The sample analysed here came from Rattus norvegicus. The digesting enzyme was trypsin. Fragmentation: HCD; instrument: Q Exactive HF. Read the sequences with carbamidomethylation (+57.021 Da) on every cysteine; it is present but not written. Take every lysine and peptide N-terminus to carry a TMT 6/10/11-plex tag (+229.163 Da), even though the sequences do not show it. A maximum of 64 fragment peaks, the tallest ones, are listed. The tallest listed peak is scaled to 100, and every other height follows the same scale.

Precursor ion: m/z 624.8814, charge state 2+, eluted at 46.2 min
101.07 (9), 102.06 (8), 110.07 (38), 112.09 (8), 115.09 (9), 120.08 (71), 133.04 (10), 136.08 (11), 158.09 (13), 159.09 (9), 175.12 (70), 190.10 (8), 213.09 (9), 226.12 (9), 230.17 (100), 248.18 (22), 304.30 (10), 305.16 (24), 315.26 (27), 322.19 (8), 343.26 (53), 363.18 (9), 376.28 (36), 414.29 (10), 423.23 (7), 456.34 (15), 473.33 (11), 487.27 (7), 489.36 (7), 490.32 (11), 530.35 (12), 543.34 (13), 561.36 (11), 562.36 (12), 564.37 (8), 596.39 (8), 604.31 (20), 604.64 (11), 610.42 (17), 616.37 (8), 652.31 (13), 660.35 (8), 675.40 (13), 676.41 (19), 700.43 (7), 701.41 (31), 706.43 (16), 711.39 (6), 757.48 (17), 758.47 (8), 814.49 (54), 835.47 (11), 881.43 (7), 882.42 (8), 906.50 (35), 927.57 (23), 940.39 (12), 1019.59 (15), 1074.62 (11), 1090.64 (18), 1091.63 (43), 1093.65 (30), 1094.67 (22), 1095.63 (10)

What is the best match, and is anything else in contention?
* IAESALIFR (99%)

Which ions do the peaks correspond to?
y1+ (175.12) | y2+ (322.19) | y6+ (706.43) | y7+ (835.47) | y8+ (906.50) | b1+ (343.26) | b2+ (414.29) | b3+ (543.34) | b5+ (701.41) | b6+ (814.49) | b7+ (927.57) | y1-NH3+ (158.09) | y2-NH3+ (305.16) | a1+ (315.26) | p-NH3++ (616.37) | Imm-E (102.06) | Imm-R-NH3 (112.09) | Imm-F (120.08) | tag ion (230.17)

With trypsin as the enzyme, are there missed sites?
None were missed.

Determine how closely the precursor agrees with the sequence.
+3.3 ppm, based on a calculated m/z of 624.8793.

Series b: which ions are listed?
b1, b2, b3, b5, b6 and b7.

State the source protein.
Exopolyphosphatase PRUNE1 (Prune1, Q6AYG3), residues 78 to 86 (other genes whose proteins hold it: 1).